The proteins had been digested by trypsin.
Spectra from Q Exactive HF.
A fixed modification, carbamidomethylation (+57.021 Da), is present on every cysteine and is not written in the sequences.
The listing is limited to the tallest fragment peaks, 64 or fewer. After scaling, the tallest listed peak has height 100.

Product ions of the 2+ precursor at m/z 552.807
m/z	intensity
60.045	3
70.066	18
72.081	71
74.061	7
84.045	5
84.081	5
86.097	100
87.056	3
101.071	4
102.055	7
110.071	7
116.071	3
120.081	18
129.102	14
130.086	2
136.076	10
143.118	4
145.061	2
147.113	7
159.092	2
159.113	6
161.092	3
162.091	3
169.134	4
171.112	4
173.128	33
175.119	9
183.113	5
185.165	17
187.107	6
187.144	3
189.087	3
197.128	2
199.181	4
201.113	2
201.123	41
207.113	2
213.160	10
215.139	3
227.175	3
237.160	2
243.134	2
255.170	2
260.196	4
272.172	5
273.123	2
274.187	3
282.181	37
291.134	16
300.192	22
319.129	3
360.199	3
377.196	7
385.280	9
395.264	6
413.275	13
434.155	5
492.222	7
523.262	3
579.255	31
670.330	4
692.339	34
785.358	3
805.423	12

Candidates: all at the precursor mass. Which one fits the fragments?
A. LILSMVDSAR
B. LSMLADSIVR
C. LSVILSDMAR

C

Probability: 99%
Peak identities: 175.119 = y1 +R; 377.196 = y3 +MA; 492.222 = y4 +D; 579.255 = y5 +S; 692.339 = y6 +L; 805.423 = y7 +I; 201.123 = b2 +LS; 300.192 = b3 +V; 413.275 = b4 +I; 183.113 = b2-H2O; 282.181 = b3-H2O; 395.264 = b4-H2O; 173.128 = a2; 385.280 = a4; 159.113 = SV-CO internal; 185.165 = VI-CO internal; 187.107 = SV internal; 199.181 = IL-CO internal; 213.160 = VI internal; 227.175 = IL internal; 60.045 = immonium S; 72.081 = immonium V; 86.097 = immonium L/I